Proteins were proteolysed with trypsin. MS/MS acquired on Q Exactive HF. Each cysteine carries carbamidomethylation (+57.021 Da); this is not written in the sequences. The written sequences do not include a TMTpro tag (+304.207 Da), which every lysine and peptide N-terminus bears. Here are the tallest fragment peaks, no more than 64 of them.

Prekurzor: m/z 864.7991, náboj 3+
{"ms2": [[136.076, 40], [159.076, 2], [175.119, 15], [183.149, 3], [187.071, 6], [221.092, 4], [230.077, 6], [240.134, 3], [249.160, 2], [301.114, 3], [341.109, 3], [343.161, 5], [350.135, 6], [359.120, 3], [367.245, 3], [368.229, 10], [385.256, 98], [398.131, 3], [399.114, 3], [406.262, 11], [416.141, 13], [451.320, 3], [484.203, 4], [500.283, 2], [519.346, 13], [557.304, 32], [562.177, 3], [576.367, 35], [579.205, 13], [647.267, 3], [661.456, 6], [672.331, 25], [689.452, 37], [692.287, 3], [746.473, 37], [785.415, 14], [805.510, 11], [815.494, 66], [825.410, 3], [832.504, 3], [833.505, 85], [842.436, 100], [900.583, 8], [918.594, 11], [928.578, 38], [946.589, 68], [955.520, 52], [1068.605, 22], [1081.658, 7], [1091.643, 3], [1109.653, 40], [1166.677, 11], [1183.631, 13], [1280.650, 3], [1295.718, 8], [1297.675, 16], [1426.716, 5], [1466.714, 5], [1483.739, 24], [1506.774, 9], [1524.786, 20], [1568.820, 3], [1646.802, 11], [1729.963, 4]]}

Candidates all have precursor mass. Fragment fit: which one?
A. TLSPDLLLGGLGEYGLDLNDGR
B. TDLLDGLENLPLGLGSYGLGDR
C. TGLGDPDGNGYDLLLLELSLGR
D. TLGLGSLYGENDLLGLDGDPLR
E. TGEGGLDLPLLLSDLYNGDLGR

D, i.e. TLGLGSLYGENDLLGLDGDPLR. How many b and y ions does each candidate match? 3 for A, 2 for B, 3 for C, 25 for D and 2 for E.

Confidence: very strong, 99%
Ion assignments: 175.119: y1 +R; 385.256: y3 +PL; 500.283: y4 +D; 557.304: y5 +G; 672.331: y6 +D; 785.415: y7 +L; 842.436: y8 +G; 955.520: y9 +L; 1068.605: y10 +L; 1183.631: y11 +D; 1297.675: y12 +N; 1426.716: y13 +E; 1483.739: y14 +G; 1646.802: y15 +Y; 406.262: b1 +T; 519.346: b2 +L; 576.367: b3 +G; 689.452: b4 +L; 746.473: b5 +G; 833.505: b6 +S; 946.589: b7 +L; 1109.653: b8 +Y; 1166.677: b9 +G; 1295.718: b10 +E; 1524.786: b12 +ND; 367.245: y3-18; 368.229: y3-17; 825.410: y8-17; 1280.650: y12-17; 1466.714: y14-17; 815.494: b6-18; 928.578: b7-18; 1091.643: b8-18; 1506.774: b12-18; 661.456: a4; 805.510: a6; 918.594: a7; 1081.658: a8; 159.076: internal-GE-28; 187.071: internal-GE; 221.092: internal-YG; 230.077: internal-ND; 301.114: internal-GEN; 341.109: internal-END-18; 343.161: internal-NDL; 350.135: internal-YGE; 359.120: internal-END; 416.141: internal-GEND; 136.076: imm(Y)